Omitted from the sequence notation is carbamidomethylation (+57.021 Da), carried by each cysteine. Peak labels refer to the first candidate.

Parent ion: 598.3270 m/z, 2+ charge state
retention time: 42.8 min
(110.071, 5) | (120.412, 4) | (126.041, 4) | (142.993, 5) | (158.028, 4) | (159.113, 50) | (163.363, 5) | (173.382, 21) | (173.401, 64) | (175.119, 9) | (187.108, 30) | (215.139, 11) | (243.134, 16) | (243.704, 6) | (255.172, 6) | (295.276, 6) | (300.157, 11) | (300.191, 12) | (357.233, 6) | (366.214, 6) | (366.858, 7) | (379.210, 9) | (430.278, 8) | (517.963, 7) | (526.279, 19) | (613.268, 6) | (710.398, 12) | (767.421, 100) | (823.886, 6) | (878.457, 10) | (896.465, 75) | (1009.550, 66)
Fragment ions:
  175.119 y1+ +R
  379.210 y3+ +GF
  526.279 y4+ +F
  710.398 y6+ +IA
  767.421 y7+ +G
  896.465 y8+ +E
  1009.550 y9+ +L
  187.108 b2+ +SV
  300.191 b3+ +L
  878.457 y8-H2O+
  159.113 a2+
  215.139 int LE-CO
  243.134 int LE
  300.157 int LEG
Sequence: SVLEGIAFGFR - 0.99
Modifications: none
Calculated monoisotopic mass: 1194.6397 Da
Error: -0.2 ppm
Bond coverage: 7 of 10
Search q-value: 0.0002
Source protein: Xylulose kinase (xylB, A0A0D8FQI2)
Position in protein: 370-380
Neutral mass: 1194.639 Da

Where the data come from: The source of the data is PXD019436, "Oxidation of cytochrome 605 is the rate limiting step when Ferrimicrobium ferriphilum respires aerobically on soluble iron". The sample analysed here came from Ferrimicrobium acidiphilum DSM 19497. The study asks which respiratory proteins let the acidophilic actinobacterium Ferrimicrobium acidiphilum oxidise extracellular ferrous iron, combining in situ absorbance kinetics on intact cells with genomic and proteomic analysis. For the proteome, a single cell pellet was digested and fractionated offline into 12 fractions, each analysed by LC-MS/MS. The sample: run type: fraction series; strain: DSM 19497; material: cells; fraction: basic reverse phase fraction 03. Digest: trypsin. For these measurements the instrument was Orbitrap Fusion and fragmentation was done by HCD.